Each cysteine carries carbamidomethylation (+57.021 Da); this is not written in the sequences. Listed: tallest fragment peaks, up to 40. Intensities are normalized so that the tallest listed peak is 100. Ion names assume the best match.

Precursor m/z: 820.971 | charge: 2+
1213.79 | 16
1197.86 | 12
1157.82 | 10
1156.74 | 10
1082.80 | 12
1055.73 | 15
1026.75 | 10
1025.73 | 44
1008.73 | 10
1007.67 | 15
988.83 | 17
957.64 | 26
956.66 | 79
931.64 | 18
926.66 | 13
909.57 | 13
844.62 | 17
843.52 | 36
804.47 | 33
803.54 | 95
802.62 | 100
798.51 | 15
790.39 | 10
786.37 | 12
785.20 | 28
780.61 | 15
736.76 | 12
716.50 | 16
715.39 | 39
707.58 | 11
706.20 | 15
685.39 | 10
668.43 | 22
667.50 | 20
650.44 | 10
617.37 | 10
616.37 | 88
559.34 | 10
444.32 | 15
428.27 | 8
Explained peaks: 428.27 (b4), 444.32 (y4), 559.34 (y5), 616.37 (y6), 617.37 (y6 iso1), 667.50 (b7-H2O), 668.43 (b7-NH3), 685.39 (b7), 715.39 (y7), 716.50 (y7 iso1), 780.61 (b8-H2O), 798.51 (b8), 843.52 (y8), 844.62 (y8 iso1), 909.57 (b9-NH3), 926.66 (b9), 956.66 (y9), 957.64 (y9 iso1), 1007.67 (b10-H2O), 1008.73 (b10-H2O iso1), 1025.73 (b10), 1026.75 (b10 iso1), 1055.73 (y10), 1082.80 (b11), 1156.74 (y11), 1197.86 (b12), 1213.79 (y12)
Candidate: IVNTGTVLQVGDGIVR
Est. probability: 0.99
Alternative assignments: none close
Modified residues: none
Chemical formula: C71H125N21O23
Monoisotopic mass: 1639.9257 Da
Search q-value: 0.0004
Protein: ATP synthase subunit alpha, chloroplastic (atpA, A0A0N9PWF4)
Protein positions: 26-41

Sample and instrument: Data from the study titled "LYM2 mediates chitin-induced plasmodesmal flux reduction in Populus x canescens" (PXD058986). Sample source (organism): Populus tremula x Populus alba. The study asks whether poplar LYM2 paralogs and PcLYM2-2 splice variants are made as proteins and bind chitin. Leaf protein extracts of soil-grown grey poplar were enriched on chitin magnetic beads, and the pull-downs were separated by SDS-PAGE, digested in-gel and analysed by LC-MS/MS; there is no control group. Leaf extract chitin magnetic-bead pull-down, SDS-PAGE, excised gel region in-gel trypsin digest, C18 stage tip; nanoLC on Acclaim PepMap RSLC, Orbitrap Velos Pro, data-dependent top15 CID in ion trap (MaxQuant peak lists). The sample: strain: INRA 717-1B4; material: leaf; extract: chitin bead affinity pull-down, SDS-PAGE gel slice in-gel tryptic digest. Peptides were produced with trypsin as the protease. The data come from LTQ Orbitrap Velos. Expect fragment mass errors of up to 0.5 m/z.